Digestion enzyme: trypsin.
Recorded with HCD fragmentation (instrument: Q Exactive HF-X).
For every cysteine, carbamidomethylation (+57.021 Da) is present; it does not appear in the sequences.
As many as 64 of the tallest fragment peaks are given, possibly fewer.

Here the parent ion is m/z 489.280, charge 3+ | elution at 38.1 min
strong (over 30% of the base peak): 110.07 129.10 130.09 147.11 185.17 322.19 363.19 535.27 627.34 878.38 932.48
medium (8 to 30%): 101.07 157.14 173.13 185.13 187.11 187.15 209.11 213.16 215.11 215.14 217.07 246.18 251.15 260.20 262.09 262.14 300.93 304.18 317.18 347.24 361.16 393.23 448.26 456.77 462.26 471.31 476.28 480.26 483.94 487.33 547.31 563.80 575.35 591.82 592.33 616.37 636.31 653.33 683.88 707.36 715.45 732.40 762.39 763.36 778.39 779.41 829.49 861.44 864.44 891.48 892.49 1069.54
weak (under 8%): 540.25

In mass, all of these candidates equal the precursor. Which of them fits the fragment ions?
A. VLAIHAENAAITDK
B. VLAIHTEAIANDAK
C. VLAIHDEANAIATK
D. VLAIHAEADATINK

Answer: A
Matched fragment ions of the b and y series: 13 for A, 8 for B, 8 for C and 10 for D.

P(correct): 99%
Peak labels:
y1 147.11
y2 262.14
y3 363.19
y4 476.28
y7 732.40
y8 861.44
y9 932.48
y10 1069.54
y10++ 535.27
y11++ 591.82
y12++ 627.34
y13++ 683.88
b2 213.16
y1-H2O 129.10
y1-NH3 130.09
a2 185.17
internal LA-CO 157.14
internal LA 185.13
internal IT-CO 187.15
internal HA 209.11
internal IT 215.14
internal IH 251.15
internal AIH 322.19
internal AIHA 393.23
immonium H 110.07